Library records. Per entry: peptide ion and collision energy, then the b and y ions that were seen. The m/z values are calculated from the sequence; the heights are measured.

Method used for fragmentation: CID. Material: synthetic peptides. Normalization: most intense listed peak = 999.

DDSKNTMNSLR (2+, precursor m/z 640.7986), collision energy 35
231.061 / 7 b2 | 288.203 / 12 y2 | 318.093 / 13 b3 | 331.143 / 4 b6²⁺ | 361.187 / 1 y6²⁺ | 375.235 / 39 y3 | 418.208 / 1 y7²⁺ | 446.188 / 13 b4 | 453.685 / 1 b8²⁺ | 482.256 / 96 y8²⁺
489.278 / 90 y4 | 497.201 / 2 b9²⁺ | 525.772 / 999 y9²⁺ | 560.231 / 61 b5 | 583.285 / 291 y10²⁺ | 620.318 / 112 y5 | 661.279 / 15 b6 | 721.366 / 223 y6 | 792.319 / 15 b7 | 835.409 / 558 y7
906.362 / 11 b8 | 963.504 / 20 y8 | 993.394 / 5 b9 | 1050.536 / 9 y9 | 1106.478 / 13 b10

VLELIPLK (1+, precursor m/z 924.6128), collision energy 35
260.197 / 7 y2 | 342.202 / 166 b3 | 357.250 / 999 y3 | 455.286 / 433 b4 | 470.334 / 103 y4 | 568.370 / 160 b5 | 583.418 / 122 y5 | 665.423 / 94 b6 | 712.460 / 47 y6 | 778.507 / 31 b7
825.544 / 10 y7

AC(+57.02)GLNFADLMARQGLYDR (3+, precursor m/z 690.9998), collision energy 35
227.108 / 21 y3²⁺ | 232.075 / 385 b2 | 289.096 / 249 b3 | 290.146 / 28 y2 | 312.161 / 27 y5²⁺ | 376.190 / 27 y6²⁺ | 402.181 / 216 b4 | 453.209 / 80 y3 | 454.241 / 90 y7²⁺ | 489.759 / 182 y8²⁺
516.224 / 120 b5 | 555.280 / 294 y9²⁺ | 566.293 / 64 y4 | 611.822 / 791 y10²⁺ | 623.315 / 279 y5 | 663.292 / 298 b6 | 669.335 / 551 y11²⁺ | 704.854 / 962 y12²⁺ | 724.842 / 63 b13²⁺ | 734.329 / 86 b7
751.373 / 80 y6 | 753.353 / 66 b14²⁺ | 809.895 / 71 b15²⁺ | 849.356 / 121 b8 | 891.951 / 999 y15²⁺ | 907.474 / 56 y7 | 948.940 / 75 b17²⁺ | 962.440 / 84 b9 | 978.512 / 12 y8 | 1000.477 / 94 y17²⁺
1093.480 / 35 b10 | 1109.552 / 9 y9 | 1164.518 / 17 b11 | 1222.636 / 8 y10 | 1337.663 / 3 y11 | 1448.677 / 1 b13

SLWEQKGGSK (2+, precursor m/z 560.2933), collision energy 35
201.123 / 39 b2 | 234.145 / 11 y2 | 291.166 / 16 y3 | 302.674 / 1 y6²⁺ | 348.188 / 95 y4 | 367.196 / 2 y7²⁺ | 387.203 / 65 b3 | 460.235 / 999 y8²⁺ | 476.283 / 65 y5 | 487.241 / 5 b9²⁺
516.245 / 44 b4 | 516.777 / 92 y9²⁺ | 604.341 / 155 y6 | 644.304 / 15 b5 | 733.384 / 272 y7 | 772.399 / 7 b6 | 829.420 / 11 b7 | 886.442 / 12 b8 | 919.463 / 246 y8 | 973.474 / 32 b9
1032.547 / 1 y9